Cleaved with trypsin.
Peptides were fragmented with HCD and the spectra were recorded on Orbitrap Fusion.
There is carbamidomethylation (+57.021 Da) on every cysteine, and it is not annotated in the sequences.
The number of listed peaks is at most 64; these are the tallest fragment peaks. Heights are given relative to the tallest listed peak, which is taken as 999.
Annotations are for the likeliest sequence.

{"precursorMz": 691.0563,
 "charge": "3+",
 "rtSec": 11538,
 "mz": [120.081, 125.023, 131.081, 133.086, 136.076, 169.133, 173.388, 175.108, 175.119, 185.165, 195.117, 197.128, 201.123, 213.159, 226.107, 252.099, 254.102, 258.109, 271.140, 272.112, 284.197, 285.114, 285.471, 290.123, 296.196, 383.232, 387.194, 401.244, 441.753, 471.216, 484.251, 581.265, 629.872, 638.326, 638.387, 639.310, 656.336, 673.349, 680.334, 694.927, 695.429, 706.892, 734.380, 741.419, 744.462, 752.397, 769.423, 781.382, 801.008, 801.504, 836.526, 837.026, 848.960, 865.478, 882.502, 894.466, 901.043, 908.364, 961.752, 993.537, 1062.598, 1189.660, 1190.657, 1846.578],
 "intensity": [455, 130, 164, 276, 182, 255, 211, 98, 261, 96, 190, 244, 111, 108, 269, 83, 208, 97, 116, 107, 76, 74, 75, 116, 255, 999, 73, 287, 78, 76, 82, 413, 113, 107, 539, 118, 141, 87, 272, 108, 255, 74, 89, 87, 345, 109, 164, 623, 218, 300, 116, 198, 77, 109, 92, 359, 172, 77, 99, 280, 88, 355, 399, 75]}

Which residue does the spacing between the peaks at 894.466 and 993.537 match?
It works out to 99.071, which fits valine (V) (residue mass 99.068).

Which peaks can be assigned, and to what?
175.119: y1 +R, 581.265: y4 +YQD, 680.334: y5 +V, 781.382: y6 +T, 894.466: y7 +I, 993.537: y8 +V, 1189.660: y10 +PV, 656.336: b7, 769.423: b8 +I, 882.502: b9 +I, 638.326: b7-H2O, 639.310: b7-NH3, 752.397: b8-NH3, 865.478: b9-NH3, 284.197: int(GLI), 296.196: int(PVV), 136.076: immonium Y, 1190.657: y10 isotope

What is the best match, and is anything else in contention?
{"TANQAGLIIPVVITVYQDR": "high"}

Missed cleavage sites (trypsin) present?
There are none.

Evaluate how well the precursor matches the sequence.
Calculation gives m/z 691.0564, hence an error of -0.1 ppm.